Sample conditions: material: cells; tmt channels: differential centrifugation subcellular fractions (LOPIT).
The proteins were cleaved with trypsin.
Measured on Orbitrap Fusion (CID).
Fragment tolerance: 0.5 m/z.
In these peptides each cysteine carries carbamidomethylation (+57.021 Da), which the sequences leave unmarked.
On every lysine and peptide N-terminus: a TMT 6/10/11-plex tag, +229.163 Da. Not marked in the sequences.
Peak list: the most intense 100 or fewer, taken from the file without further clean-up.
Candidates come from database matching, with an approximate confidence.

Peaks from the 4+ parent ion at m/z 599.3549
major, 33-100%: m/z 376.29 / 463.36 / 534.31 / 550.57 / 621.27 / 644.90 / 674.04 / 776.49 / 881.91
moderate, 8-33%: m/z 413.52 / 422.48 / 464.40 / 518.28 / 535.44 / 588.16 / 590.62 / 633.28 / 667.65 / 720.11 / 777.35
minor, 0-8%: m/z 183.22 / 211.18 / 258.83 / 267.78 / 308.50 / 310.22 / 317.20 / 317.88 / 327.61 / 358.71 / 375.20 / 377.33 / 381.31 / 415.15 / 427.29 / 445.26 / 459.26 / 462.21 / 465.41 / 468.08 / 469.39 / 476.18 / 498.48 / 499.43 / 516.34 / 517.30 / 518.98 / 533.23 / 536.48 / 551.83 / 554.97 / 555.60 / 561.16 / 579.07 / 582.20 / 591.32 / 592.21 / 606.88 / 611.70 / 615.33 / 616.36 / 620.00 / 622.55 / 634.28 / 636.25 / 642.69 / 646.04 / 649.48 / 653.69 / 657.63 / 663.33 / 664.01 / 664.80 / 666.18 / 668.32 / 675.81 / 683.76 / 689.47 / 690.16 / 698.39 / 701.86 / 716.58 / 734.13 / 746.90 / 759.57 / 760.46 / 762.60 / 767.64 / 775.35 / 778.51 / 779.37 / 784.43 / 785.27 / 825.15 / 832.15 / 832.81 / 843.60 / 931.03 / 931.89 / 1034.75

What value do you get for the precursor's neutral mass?
2393.390 Da, i.e. (m/z − 1.00728) × 4.

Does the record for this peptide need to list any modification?
Nope.

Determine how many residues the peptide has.
The peptide has 17 residues.

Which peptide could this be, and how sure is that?
FFHEHGLDLLLPLVASK
Confidence: 0.99

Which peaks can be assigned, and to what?
317.20 y4^2; 376.29 y1; 422.48 y6^2; 463.36 y2; 516.34 y3-H2O; 518.28 b11^3; 534.31 y3; 550.57 b12^3; 588.16 b13^3; 606.88 b8^2; 621.27 b14^3; 633.28 y4; 634.28 y4 13C; 644.90 b15^3; 663.33 b9^2; 720.11 b10^2; 776.49 b11^2; 825.15 b12^2; 843.60 y6; 881.91 b13^2; 931.03 b14^2